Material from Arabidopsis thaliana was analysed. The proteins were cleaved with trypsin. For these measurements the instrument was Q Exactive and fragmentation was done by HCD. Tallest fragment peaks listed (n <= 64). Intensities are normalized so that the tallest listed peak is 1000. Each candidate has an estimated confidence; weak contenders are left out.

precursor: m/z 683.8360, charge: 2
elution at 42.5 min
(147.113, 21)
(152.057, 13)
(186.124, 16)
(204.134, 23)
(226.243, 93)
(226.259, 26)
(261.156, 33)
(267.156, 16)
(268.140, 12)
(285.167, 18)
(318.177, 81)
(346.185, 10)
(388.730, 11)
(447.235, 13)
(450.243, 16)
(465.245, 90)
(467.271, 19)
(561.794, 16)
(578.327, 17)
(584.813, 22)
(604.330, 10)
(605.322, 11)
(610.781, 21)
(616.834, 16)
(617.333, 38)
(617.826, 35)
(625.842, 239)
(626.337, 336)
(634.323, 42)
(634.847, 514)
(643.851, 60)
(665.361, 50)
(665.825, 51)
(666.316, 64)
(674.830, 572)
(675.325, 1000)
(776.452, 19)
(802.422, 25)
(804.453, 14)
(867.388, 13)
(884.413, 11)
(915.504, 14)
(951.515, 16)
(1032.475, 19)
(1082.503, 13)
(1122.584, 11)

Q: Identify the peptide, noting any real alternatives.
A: QRS(+79.97)IHSIFGGGK
Confidence in the match: confident, 99%

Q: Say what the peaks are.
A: 147.113 = y1, 204.134 = y2, 261.156 = y3, 318.177 = y4, 465.245 = y5, 578.327 = y6, 665.361 = y7, 802.422 = y8, 915.504 = y9, 1082.503 = y10, 285.167 = b2, 610.781 = b11++, 186.124 = y2-H2O, 267.156 = b2-H2O, 268.140 = b2-NH3, 467.271 = b4-H3PO4, 604.330 = b5-H3PO4, 346.185 = b6-H3PO4++, 804.453 = b7-H3PO4, 884.413 = b7-H2O, 951.515 = b8-H3PO4, 1032.475 = b8-NH3, 1122.584 = b11-H3PO4, 561.794 = b11-H3PO4++, 634.847 = precursor-H3PO4++, 674.830 = precursor-H2O++, 675.325 = precursor-NH3++

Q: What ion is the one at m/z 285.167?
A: m/z 285.167 = b2; the first 2 residues (QR), charge 1+.

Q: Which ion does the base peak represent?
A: Ion precursor-NH3++ is the peak at m/z 675.325: the whole peptide after loss of ammonia.